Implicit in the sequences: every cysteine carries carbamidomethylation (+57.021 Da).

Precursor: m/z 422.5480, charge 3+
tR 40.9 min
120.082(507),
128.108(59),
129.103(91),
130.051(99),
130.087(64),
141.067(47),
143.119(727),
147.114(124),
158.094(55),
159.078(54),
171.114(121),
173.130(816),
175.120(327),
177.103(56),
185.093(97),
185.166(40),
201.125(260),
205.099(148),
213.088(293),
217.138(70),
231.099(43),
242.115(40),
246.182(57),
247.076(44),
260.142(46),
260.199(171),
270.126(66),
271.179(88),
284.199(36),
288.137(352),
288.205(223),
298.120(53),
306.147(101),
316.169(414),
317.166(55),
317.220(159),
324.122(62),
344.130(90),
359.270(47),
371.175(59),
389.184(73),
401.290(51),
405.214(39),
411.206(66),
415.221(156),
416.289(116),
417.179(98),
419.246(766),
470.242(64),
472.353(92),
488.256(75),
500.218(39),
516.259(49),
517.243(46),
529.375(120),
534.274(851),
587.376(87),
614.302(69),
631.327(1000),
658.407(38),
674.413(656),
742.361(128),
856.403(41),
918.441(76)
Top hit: TVFGTEPDMIR (prob. 0.99)
Elemental formula: C55H88N14O18S
Calculated mass: 1264.6122 Da
Error: +7.9 ppm
Intensity explained: 64%
Bond coverage: 8 of 10
Protein: Beta-Ala-His dipeptidase (CNDP1, Q96KN2)
Residues: 436-446
Protein's organism: Homo sapiens
Observed mass: 1264.622 Da
Order not shown by the fragments: T1-V2, T5-E6
Fragment assignments: 120.082 immonium F; 141.067 internal-GT-H2O; 158.094 y1-NH3; 159.078 internal-GT; 173.130 a2; 175.120 y1; 177.103 internal-FG-CO; 185.093 internal-PD-CO; 201.125 b2; 205.099 internal-FG; 213.088 internal-PD; 231.099 internal-TE; 247.076 internal-DM; 271.179 y2-NH3; 288.137 internal-FGT-H2O; 288.205 y2; 306.147 internal-FGT; 316.169 y5 2+; 344.130 internal-PDM; 405.214 b4; 419.246 y3; 488.256 b5-H2O; 516.259 y4-H2O; 517.243 y4-NH3; 534.274 y4; 614.302 y5-NH3; 631.327 y5; 742.361 y6-H2O; 918.441 y8

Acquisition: The specimen is from Homo sapiens. Proteins were subjected to digestion with trypsin. The peptide ions were fragmented by HCD.